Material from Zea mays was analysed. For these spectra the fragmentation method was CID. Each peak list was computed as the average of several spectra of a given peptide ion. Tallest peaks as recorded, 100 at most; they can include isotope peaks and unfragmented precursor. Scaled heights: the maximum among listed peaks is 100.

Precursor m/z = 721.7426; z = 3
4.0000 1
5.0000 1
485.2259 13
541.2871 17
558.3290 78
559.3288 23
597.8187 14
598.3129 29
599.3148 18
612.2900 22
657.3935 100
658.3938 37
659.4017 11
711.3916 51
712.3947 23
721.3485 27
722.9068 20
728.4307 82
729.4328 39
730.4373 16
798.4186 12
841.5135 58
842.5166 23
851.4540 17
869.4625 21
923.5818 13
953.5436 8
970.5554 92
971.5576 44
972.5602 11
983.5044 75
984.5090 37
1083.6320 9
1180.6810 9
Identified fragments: y6 (657.3935), y9 (970.5554), y7 (728.4307), y5 (558.3290), b10 (983.5044), y8 (841.5135), b7 (711.3916), y9 13C (971.5576), y7 13C (729.4328), y6 13C (658.3938), b10 13C (984.5090), b6 (598.3129), y8 13C (842.5166), b7 13C (712.3947), y5 13C (559.3288), b9 (869.4625), b6 13C (599.3148), b9-H2O (851.4540), y7 13C2 (730.4373), b5 (485.2259), b8 (798.4186), y6 13C2 (659.4017), y9 13C2 (972.5602), y11 (1180.6810), y10 (1083.6320), y9-NH3 (953.5436)
Likeliest peptide: AVGEQLISANPIELAVGNIVR, probability 0.99
Modified residues: none
Molecular formula: C95H163N27O30
Theoretical neutral mass: 2162.2059 Da